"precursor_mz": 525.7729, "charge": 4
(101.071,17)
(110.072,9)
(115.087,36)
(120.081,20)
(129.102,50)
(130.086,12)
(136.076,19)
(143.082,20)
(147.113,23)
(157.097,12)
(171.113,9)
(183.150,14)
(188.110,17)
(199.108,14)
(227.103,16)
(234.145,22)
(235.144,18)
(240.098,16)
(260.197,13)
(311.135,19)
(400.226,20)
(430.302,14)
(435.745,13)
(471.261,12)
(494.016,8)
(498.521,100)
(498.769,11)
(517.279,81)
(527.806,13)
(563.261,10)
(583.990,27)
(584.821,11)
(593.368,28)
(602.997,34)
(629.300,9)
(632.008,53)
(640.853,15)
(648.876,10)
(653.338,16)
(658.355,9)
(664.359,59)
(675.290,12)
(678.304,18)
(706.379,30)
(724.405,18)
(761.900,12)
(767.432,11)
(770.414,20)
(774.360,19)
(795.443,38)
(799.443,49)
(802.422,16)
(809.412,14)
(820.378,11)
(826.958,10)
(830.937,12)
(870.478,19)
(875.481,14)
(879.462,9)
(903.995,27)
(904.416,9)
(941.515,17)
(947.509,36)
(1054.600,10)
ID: AAFDRMQPELAAPVRDGQK [0.90]
Modified residues: none
Theoretical neutral mass: 2099.0582 Da
Share of listed intensity explained: 28%
Species: Akkermansia muciniphila
Measured neutral mass: 2099.062 Da
Order taken from the database: F3-Q7, P8-E9, P13-Q18
Assignments: 101.071 imm. Q; 115.087 a2; 120.081 imm. F; 129.102 y1-18; 130.086 y1-17; 143.082 b2; 147.113 y1; 400.226 y7^2; 435.745 y8^2; 471.261 y9^2; 527.806 y10^2; 640.853 y12^2; 653.338 y17^3; 675.290 b6-17; 799.443 y7; 820.378 b7; 870.478 y8; 941.515 y9; 1054.600 y10

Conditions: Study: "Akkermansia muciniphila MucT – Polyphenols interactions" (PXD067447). Sample species: Akkermansia muciniphila ATCC BAA-835. Enzymatic digestion was performed using trypsin. Spectra were recorded on Orbitrap Exploris 480 using HCD fragmentation.